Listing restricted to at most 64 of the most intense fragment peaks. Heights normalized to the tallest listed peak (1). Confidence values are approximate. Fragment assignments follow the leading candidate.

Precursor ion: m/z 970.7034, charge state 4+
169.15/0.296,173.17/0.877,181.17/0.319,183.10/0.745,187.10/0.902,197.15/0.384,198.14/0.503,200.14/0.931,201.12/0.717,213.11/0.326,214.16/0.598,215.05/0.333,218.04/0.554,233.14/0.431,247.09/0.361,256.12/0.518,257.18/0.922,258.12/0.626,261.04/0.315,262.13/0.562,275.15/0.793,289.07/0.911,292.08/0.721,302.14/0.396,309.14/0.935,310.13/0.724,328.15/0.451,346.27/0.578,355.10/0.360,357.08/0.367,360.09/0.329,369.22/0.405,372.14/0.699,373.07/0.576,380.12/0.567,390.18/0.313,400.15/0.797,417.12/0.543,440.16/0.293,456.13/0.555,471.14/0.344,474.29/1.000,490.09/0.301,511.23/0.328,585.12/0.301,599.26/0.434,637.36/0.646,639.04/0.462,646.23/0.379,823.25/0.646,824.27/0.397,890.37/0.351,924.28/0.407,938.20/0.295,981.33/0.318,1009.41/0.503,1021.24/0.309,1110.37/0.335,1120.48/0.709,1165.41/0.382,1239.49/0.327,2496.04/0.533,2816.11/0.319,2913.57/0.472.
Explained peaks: {"a(2)": 173.17, "b(2)-H2O": 183.10, "y(2)-H2O": 257.18, "y(2)": 275.15, "y(3)-H2O": 328.15, "y(3)": 346.27, "b(4)-H2O": 400.15, "b(5)-H2O": 471.14, "y(4)": 474.29, "b(6)-H2O": 599.26, "y(5)": 637.36, "y(7)": 823.25, "y(7) isotope": 824.27, "b(25)+++": 924.28, "y(8)": 938.20, "y(9)": 1009.41, "b(18)++": 1021.24, "y(10)": 1110.37, "y(11)": 1239.49}
Call: EAGC(cam)AQLFNC(cam)PVTAIRHDDDGVTIETADGEYQAKK
Confidence: strong, 90%
Modifications: carbamidomethylation on C4 and carbamidomethylation on C10
Molecular formula: C163H255N47O59S2
Calculated mass: 3878.7840 Da
Precursor mass error: +0.1 ppm
Intensity explained: 33%
Backbone bonds with an ion: 10 of 34
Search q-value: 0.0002
Observed mass: 3878.784 Da
Order not shown by the fragments: E1-D18, D19-I24, G29-E30

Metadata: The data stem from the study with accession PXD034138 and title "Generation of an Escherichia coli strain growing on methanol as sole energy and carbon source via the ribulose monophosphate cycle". Species: Escherichia coli. The sample: material: cells. Protease: trypsin. Instrument: Orbitrap Fusion Lumos. The fragment scans are low resolution (about ±0.5 m/z).